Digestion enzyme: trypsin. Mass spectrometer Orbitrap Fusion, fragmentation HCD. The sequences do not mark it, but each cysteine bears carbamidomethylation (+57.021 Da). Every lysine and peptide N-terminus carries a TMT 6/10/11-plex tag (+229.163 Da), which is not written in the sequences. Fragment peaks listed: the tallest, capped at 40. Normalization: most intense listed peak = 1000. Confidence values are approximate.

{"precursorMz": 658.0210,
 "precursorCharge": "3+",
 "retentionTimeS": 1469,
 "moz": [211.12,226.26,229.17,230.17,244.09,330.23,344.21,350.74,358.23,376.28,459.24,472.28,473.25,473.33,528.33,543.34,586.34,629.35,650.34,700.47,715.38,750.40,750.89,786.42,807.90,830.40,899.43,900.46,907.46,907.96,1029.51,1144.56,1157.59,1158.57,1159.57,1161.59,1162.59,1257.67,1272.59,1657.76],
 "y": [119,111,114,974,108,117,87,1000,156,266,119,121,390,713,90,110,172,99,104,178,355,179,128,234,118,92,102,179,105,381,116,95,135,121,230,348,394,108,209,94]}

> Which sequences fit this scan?
QDLEANEQDARPK (confidence 99%)

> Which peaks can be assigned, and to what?
230.17 -> cleaved tag; 244.09 -> internal NE; 330.23 -> a1; 350.74 -> y4 2+; 358.23 -> b1; 376.28 -> y1; 472.28 -> y6 2+; 473.25 -> b2; 473.33 -> y2; 586.34 -> b3; 629.35 -> y9 2+; 700.47 -> y4; 715.38 -> b4; 750.40 -> y11 2+; 786.42 -> b5; 807.90 -> y12 2+; 900.46 -> b6; 1029.51 -> b7; 1257.67 -> y9; 1272.59 -> b9